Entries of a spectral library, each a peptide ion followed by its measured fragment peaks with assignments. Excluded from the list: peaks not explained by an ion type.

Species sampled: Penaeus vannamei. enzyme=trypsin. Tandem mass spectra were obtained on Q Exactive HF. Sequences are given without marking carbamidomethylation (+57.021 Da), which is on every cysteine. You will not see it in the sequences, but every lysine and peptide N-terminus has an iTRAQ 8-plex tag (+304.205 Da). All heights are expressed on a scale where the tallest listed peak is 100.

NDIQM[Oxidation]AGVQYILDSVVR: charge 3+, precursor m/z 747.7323
101.071 <6> "Q immonium"
112.087 <4> "R-NH3 immonium"
136.075 <9> "Y immonium"
158.093 <11> "y1-NH3"
175.119 <100> "y1"
257.160 <21> "y2-NH3"
274.186 <7> "y2"
460.288 <18> "y4"
474.264 <5> "y8-NH3++"
534.275 <20> "b2"
575.316 <8> "y5"
647.361 <12> "b3"
688.404 <14> "y6"
775.419 <15> "b4"
801.486 <11> "y7"
964.548 <13> "y8"
1050.516 <9> "b7"
1075.578 <4> "y9-NH3"
1092.604 <10> "y9"
Confidence: 0.99

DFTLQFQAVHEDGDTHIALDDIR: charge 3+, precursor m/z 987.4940
101.071 <15> "Q immonium"
110.071 <100> "H immonium"
175.119 <46> "y1"
288.203 <73> "y2"
403.230 <10> "y3"
420.234 <41> "b1"
668.353 <10> "b3"
702.382 <14> "y6"
803.872 <12> "y14++"
909.491 <18> "b5"
1053.569 <11> "y9"
1225.614 <14> "y11"
1340.654 <10> "y12"
1354.728 <10> "b9"
Confidence: 0.99